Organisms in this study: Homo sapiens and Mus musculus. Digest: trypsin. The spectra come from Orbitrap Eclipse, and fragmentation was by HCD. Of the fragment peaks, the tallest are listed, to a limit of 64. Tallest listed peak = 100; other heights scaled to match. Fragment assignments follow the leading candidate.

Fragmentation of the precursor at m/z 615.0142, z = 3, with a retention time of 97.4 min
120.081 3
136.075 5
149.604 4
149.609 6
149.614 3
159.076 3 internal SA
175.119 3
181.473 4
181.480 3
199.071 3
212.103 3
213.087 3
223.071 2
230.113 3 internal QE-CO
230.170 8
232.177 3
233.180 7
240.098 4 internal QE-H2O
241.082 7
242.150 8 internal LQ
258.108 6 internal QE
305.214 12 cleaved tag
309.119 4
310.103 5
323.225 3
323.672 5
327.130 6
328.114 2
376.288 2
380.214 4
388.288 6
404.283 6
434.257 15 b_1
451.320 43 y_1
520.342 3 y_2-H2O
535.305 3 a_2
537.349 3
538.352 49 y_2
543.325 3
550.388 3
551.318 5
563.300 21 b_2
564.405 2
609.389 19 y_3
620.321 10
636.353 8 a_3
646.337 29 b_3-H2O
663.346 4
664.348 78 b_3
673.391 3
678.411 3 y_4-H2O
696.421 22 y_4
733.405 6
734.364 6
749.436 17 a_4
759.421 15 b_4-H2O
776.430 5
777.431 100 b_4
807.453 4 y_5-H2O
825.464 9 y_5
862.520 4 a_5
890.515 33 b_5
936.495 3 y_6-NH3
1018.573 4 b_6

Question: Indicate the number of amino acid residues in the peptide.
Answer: 11 residues long.

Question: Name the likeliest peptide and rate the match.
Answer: (tmtpro)-EETLLQESASK(tmtpro)
Confidence: 99%
Other contenders: none in contention